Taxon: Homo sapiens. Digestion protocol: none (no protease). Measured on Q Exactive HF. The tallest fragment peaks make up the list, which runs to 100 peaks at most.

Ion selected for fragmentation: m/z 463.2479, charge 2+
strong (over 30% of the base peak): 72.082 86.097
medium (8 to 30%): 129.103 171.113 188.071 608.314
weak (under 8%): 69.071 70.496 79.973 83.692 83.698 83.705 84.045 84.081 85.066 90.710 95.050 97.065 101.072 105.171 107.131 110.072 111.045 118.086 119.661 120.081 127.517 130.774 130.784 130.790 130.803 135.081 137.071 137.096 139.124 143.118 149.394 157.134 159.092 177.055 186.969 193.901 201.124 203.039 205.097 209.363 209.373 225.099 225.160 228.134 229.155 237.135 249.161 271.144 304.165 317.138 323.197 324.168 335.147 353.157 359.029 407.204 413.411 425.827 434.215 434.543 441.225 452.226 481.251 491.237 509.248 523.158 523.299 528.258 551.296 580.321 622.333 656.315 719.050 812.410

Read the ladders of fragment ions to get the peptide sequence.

The 2+ precursor ion, m/z 463.2479, has neutral mass 924.481 Da.

From the C-terminus, the y series, with water plus one proton (19.018) as its origin:
y1 205.097: +186.079 = W
y2 304.165: +99.068 = V
y3 441.225: +137.060 = H
y4 528.258: +87.033 = S
y5 656.315: +128.057 = Q
y? 812.410: +156.095 = a gap that may be R, or G + V (this step gives no order)
The gap from the last y ion to the whole peptide (MH+) is 113.08, which corresponds to L/I

b series, read from the N-terminus, starting from a proton (1.007):
b2 171.113: +170.106 = a gap that may be A + V, or G + L/I (this step gives no order)
b? 622.333: +451.220 = a gap (residues unknown)
Mass difference, last b ion to MH+ minus H2O: 285.14 = a gap that may be E + R, or V + W (this step gives no order)

Between the cleavages of b 171.113 and y 812.410, by the precursor mass: 57.03 = G
Between the cleavages of b 171.113 and y 656.315, by the precursor mass: 99.07 = V

Matched to IGVQSHVW, 924.482 Da calc. The mass differences alone cannot distinguish L from I.

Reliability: 99%
Peak identities: imm. V = 72.082 | imm. Q-17 = 84.045 | imm. L/I = 86.097 | imm. Q = 101.072 | imm. H = 110.072 | a2 = 143.118 | imm. W = 159.092 | b2 = 171.113 | y1 = 205.097 | int(SH) = 225.099 | int(VQ) = 228.134 | int(HV) = 237.135 | y2 = 304.165 | int(SHV) = 324.168 | int(QSH-18) = 335.147 | int(QSH) = 353.157 | y3 = 441.225 | int(VQSH) = 452.226 | y4 = 528.258 | b6 = 622.333 | y5 = 656.315 | y7 = 812.410